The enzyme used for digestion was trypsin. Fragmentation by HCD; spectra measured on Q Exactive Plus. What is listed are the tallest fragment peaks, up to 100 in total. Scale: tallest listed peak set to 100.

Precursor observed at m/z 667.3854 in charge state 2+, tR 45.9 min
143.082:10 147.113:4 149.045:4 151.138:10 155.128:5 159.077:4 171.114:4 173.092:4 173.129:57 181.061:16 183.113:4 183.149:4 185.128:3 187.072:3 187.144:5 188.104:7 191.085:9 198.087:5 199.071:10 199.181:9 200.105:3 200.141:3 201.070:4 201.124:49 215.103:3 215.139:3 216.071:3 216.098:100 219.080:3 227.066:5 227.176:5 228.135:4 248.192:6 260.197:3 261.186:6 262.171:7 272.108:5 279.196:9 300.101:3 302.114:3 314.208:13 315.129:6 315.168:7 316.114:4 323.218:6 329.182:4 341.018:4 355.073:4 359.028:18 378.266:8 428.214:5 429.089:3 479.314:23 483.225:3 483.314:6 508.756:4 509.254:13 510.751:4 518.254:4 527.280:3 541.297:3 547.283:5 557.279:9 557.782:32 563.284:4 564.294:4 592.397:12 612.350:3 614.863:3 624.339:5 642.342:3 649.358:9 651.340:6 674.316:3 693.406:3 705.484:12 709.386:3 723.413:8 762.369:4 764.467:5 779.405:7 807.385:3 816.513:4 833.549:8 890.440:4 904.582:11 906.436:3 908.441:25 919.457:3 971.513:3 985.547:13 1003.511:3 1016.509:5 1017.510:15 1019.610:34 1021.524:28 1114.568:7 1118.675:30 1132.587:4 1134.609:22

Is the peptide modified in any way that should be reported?
The answer is yes: a SILAC label on K12.

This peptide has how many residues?
Residue count: 12.

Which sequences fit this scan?
SQVDAQLLTVQK[+4.0251]
Certainty: almost certain

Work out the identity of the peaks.
151.138 y1, 188.104 a2, 198.087 b2-H2O, 199.071 b2-NH3, 216.098 b2, 261.186 y2-H2O, 262.171 y2-NH3, 279.196 y2, 314.208 LTV internal, 315.129 DAQ internal, 315.168 b3, 329.182 TVQ internal, 378.266 y3, 428.214 DAQL internal, 479.314 y4, 483.225 b5-H2O, 592.397 y5, 614.863 y11-H2O++, 705.484 y6, 816.513 y7-NH3, 833.549 y7, 904.582 y8, 1019.610 y9, 1118.675 y10

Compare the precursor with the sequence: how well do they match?
Since the calculated m/z is 667.3848, the error works out to +0.9 ppm.